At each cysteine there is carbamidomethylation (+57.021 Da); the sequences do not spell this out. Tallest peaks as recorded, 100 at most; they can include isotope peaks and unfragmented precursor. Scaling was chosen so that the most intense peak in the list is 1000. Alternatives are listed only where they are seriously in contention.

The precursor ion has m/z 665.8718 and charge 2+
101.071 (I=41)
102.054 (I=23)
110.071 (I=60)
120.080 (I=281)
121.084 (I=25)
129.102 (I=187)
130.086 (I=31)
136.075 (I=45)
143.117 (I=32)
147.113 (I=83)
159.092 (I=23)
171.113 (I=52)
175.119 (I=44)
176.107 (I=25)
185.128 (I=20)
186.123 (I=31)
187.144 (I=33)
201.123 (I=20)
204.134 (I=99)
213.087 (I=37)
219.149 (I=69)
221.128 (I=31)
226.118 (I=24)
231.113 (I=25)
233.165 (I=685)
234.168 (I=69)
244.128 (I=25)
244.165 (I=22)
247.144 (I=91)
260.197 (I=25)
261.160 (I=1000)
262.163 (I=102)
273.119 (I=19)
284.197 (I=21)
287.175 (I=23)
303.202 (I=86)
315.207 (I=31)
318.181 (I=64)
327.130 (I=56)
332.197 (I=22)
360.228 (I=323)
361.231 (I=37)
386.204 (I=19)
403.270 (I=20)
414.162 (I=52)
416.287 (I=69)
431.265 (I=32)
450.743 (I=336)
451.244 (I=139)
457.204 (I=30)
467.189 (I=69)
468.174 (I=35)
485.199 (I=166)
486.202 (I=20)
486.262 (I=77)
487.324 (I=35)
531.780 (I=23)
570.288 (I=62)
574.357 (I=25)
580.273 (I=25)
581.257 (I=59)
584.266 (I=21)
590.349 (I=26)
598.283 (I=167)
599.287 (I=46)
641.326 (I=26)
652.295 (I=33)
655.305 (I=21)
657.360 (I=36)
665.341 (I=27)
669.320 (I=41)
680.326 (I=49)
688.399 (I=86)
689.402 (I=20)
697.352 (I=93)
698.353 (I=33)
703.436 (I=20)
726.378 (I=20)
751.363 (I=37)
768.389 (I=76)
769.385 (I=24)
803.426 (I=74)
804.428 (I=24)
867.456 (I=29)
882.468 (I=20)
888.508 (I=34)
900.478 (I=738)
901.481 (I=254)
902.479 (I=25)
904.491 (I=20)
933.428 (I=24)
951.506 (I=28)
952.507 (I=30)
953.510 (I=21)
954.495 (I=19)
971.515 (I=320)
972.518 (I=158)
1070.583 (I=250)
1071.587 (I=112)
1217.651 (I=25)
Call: IFVAPDNSAIVGK
Estimated confidence: 99%
Not ruled out: none found
Modifications: none; Molecular formula: C61H99N15O18; Error: -0.2 ppm; Explained intensity: 81%; Measured neutral mass: 1329.729 Da; Stretches of unproven order: none
What each peak is: b2 at 261.160; y9 at 900.478; a2 at 233.165; y9(2+) at 450.743; b3 at 360.228; y10 at 971.515; immonium F at 120.080; y9 iso1 at 901.481; y11 at 1070.583; y1-H2O at 129.102; internal PDNSAI at 598.283; internal PDNSA at 485.199; y10 iso1 at 972.518; y9(2+) iso1 at 451.244; y11 iso1 at 1071.587; b2 iso1 at 262.163; y2 at 204.134; internal FV at 247.144; y7 at 688.399; y3 at 303.202; y1 at 147.113; y10(2+) at 486.262; y8 at 803.426; y4 at 416.287; internal FV-CO at 219.149; a2 iso1 at 234.168; internal FVA at 318.181; internal PDN at 327.130; internal VA at 171.113; internal PDNS at 414.162; internal PDNSAI iso1 at 599.287; b3 iso1 at 361.231; internal PD at 213.087; precursor-NH3(2+) at 657.360; y5 at 487.324; b4 at 431.265; internal VA-CO at 143.117; y1-NH3 at 130.086; y2-H2O at 186.123; immonium F iso1 at 121.084; y12 at 1217.651; y9 iso2 at 902.479; y6 at 574.357; y8 iso1 at 804.428; internal AIV at 284.197; internal PDNSA iso1 at 486.202; y7 iso1 at 689.402; internal AI at 185.128; a4 at 403.270; y9-H2O at 882.468; internal NSAI at 386.204; y10-NH3 at 954.495; internal NSA at 273.119

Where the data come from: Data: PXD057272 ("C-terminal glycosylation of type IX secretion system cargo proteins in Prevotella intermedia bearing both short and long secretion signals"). The sample analysed here came from Prevotella intermedia ATCC 25611 = DSM 20706. Cleavage enzyme: trypsin. Acquisition was done on Orbitrap Fusion Lumos.